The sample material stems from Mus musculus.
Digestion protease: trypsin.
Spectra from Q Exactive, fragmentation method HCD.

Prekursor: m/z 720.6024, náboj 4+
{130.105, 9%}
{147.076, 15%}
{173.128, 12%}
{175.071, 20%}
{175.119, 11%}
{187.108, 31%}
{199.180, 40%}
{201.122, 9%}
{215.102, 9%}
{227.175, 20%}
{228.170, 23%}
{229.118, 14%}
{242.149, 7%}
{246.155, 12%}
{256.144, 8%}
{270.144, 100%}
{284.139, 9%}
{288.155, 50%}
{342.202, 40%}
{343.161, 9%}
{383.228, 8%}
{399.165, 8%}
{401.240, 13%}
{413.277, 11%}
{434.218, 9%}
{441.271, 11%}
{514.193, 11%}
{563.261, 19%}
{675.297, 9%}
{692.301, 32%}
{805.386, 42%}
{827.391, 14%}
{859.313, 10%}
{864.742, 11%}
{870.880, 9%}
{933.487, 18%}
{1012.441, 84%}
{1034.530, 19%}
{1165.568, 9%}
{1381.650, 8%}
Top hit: SSILLDVKPWDDETDMTKLEEC(+57.02)VR
Confidence: confident
Molecular formula: C123H199N31O44S2
Theoretical neutral mass: 2878.3729 Da
Share of listed intensity explained: 91%
Cleavages seen: 14 of 23
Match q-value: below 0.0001
Observed mass: 2878.380 Da
Interpreted peaks:
270.144 b3-H2O
1012.441 y16^2+
288.155 b3
805.386 y6
199.180 internal IL-CO
342.202 internal LLD
692.301 y5
187.108 internal DV-CO
228.170 internal VK
227.175 internal IL
175.071 b2
563.261 y4
1034.530 y8
933.487 y7
147.076 a2
229.118 internal LD
401.240 b4
173.128 internal SI-CO
514.193 internal PWDD
441.271 internal LLDV
864.742 y21^3+
175.119 y1
434.218 y3
870.880 y14^2+
675.297 y16^3+
284.139 internal PW
1165.568 y9
215.102 internal DV
201.122 internal SI
399.165 internal PWD
256.144 internal PW-CO
383.228 b4-H2O
1381.650 y11